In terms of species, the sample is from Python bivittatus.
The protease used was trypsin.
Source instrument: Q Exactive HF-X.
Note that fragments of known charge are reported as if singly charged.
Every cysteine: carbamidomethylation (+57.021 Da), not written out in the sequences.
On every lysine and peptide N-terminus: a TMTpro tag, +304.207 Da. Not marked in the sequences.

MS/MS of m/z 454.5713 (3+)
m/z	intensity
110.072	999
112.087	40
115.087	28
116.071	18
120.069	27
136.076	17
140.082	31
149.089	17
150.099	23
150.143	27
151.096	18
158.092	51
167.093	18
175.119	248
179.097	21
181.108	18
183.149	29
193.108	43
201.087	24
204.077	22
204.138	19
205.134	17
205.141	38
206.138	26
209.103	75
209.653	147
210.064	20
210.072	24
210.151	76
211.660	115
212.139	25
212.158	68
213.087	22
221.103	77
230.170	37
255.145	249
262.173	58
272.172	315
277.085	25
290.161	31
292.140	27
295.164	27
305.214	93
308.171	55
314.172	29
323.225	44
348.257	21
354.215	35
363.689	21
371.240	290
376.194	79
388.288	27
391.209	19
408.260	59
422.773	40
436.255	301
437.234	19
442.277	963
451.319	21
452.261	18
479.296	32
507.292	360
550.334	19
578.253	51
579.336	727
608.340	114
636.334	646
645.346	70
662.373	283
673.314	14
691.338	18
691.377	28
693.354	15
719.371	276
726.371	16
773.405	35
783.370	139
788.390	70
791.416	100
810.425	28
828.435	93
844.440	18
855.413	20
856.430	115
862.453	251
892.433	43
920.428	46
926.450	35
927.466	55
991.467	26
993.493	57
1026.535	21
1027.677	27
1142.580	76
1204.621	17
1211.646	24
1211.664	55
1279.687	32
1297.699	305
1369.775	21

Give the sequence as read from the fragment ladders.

The precursor is at m/z 454.5713, its charge is 3+, and its neutral mass is 1360.692 Da.

y ladder, starting at 19.018 for water plus a proton, read from the C-terminus:
y1 175.119: +156.101 = R
y2 272.172: +97.053 = P
y3 371.240: +99.068 = V
y4 442.277: +71.037 = A
y5 579.336: +137.059 = H
y6 726.371: +147.035 = M(+15.99)
y7 855.413: +129.042 = E
y8 926.450: +71.037 = A
How far from the last y ion to MH+? 435.25 = M with the terminal +304.21

The b series is read from the N-terminus and starts from a proton (1.007):
b1 436.255: +435.248 = M with the terminal +304.21
b2 507.292: +71.037 = A
b3 636.334: +129.042 = E
b4 783.370: +147.036 = M(+15.99)
b5 920.428: +137.058 = H
b6 991.467: +71.039 = A
From the final b ion to the full peptide (MH+, water subtracted): 352.22 = a gap (residues unknown)

The matching sequence is MAEM[+15.9949]HAVPR, which has a calculated mass of 1360.692 Da.

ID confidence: confident
Peak annotations: immonium H 110.072 | y4+ 442.277 | y5+ 579.336 | b3+ 636.334 | b2+ 507.292 | y2+ 272.172 | b1+ 436.255 | y3+ 371.240 | y6-CH4SO+ 662.373 | b4-CH4SO+ 719.371 | y8-CH4SO+ 862.453 | y2-NH3+ 255.145 | y1+ 175.119 | b4+ 783.370 | b5-CH4SO+ 856.430 | a3+ 608.340 | y7-CH4SO+ 791.416 | tag ion 305.214 | int(HA) 209.103 | a1+ 408.260 | int(HAV) 308.171 | b6-CH4SO+ 927.466 | y1-NH3+ 158.092 | b5+ 920.428 | a5+ 892.433 | immonium R-NH3 112.087 | y8+ 926.450 | y3-NH3+ 354.215 | a2+ 479.296 | b6+ 991.467 | int(EM[+15.9949]) 277.085 | int(AE) 201.087 | y6++ 363.689 | b7-CH4SO+ 1026.535 | y7+ 855.413 | int(HA-CO) 181.108 | y6+ 726.371